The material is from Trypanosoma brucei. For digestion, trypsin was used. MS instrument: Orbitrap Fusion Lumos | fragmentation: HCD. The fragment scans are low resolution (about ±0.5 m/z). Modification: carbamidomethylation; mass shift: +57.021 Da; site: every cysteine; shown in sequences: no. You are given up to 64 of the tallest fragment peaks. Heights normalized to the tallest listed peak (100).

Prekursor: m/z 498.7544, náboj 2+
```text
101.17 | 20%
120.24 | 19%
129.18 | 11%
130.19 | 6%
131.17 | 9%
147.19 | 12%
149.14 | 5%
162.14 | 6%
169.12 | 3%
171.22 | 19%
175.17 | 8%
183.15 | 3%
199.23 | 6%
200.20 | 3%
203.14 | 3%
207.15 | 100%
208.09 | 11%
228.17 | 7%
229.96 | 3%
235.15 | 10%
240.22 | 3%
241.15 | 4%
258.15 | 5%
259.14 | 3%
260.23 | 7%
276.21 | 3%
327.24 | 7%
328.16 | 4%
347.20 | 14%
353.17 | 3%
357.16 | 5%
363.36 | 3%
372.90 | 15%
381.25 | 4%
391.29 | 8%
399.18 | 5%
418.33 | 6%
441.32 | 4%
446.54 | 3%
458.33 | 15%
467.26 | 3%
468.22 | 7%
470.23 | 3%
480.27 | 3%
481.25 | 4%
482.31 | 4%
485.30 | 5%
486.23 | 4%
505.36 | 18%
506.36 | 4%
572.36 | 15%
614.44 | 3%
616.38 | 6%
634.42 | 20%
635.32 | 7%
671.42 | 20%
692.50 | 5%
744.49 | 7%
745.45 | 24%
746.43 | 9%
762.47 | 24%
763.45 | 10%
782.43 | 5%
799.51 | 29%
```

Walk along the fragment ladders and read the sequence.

At charge 2+, a precursor m/z of 498.7544 gives a neutral mass of 995.494 Da.

y fragments, read from the C-terminus, starting with one water and one proton (19.018):
y1 147.19: +128.17 = K/Q
y2 260.23: +113.04 = L/I
y3 347.20: +86.97 = S
y4 418.33: +71.13 = A
y5 505.36: +87.03 = S
y6 634.42: +129.06 = E
y7 762.47: +128.05 = K/Q
Delta (MH+ - last y): 234.03 = maybe A + Y, or F + S, or H + P, or M(+15.99) + S; order not shown

Stepping through the b ions from the N-terminus, beginning from a proton (1.007):
b2 235.15: +234.14 = maybe A + Y, or F + S, or H + P, or M(+15.99) + S; order not shown
b3 363.36: +128.21 = K/Q

The steps fix [234.14](K/Q)ESASL(K/Q), where a mass stands for residues that they leave open. Leu and Ile weigh the same, so both are written L.

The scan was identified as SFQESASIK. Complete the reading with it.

234.14: SF, 234.100 by calculation
Total: 995.492 Da calculated, 995.494 Da from the precursor.

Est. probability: 0.99
Fragment ions: F immonium at 120.24, y1-H2O at 129.18, y1 at 147.19, a2 at 207.15, b2 at 235.15, y2 at 260.23, y3 at 347.20, b3 at 363.36, y7-H2O²⁺ at 372.90, y4 at 418.33, y5 at 505.36, y5 M+1 at 506.36, y6-H2O at 616.38, y6 at 634.42, y6 M+1 at 635.32, y7-H2O at 744.49, y7-NH3 at 745.45, y7-NH3 M+1 at 746.43, y7 at 762.47, y7 M+1 at 763.45